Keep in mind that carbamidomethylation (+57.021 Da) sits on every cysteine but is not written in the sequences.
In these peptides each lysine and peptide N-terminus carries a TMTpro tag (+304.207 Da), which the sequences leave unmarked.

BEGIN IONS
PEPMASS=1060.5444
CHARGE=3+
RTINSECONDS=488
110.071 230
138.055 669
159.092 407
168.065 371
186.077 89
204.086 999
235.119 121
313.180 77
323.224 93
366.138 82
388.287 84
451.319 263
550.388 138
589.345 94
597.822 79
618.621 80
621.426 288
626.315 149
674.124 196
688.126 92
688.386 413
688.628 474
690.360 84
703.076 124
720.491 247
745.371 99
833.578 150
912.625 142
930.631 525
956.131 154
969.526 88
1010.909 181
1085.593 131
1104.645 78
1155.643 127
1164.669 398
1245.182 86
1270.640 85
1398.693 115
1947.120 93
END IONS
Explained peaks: none
Best match: none found
Neutral mass: 3178.611 Da

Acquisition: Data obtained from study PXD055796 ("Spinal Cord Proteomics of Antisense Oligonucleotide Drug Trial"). The sample under study is from Homo sapiens. Peptides were generated by digestion with trypsin. Run on Orbitrap Astral, fragmented with HCD.